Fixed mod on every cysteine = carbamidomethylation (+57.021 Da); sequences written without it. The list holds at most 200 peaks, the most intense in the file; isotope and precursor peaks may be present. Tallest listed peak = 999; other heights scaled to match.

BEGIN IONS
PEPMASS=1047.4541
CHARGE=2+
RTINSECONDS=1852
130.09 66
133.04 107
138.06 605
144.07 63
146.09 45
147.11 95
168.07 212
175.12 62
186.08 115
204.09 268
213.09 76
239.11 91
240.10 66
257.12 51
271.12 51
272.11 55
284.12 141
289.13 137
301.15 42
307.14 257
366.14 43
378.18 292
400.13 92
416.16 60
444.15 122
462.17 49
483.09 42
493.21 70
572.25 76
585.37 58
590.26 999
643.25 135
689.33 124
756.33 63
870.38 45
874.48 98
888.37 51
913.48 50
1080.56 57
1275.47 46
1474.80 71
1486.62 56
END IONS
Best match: QQCKDIDECDIVPDACK
How sure: 99%
PTMs: only the fixed ones | Formula: C83H136N24O33S3 | Theoretical neutral mass: 2092.8864 Da | Precursor error: +3.5 ppm | Intensity explained: 60% | Cleavages seen: 7 of 16 | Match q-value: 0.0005 | Organism: Equus caballus | Precursor neutral mass: 2092.894 Da
Fragment matches:
130.09	y1-NH3
133.04	C(cam) immonium
147.11	y1
213.09	int(PD)
239.11	b2-H2O
240.10	b2-NH3
257.12	b2
284.12	int(PDA)
289.13	y2-H2O
307.14	y2
378.18	y3
400.13	b3-NH3
444.15	int(PDAC)
493.21	y4
572.25	y5-H2O
590.26	y5
643.25	b5-NH3
689.33	y6
756.33	b6-NH3
870.38	b7-H2O
1275.47	b10-NH3
1486.62	b12-H2O

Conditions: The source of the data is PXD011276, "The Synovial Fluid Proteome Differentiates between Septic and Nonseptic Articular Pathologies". Species sampled: Equus caballus. The sample: material: synovial fluid; health: osteochondrosis; extract: ProteoMiner low-abundance protein enrichment, on-bead tryptic digest. enzyme=trypsin. Data were collected on Q Exactive.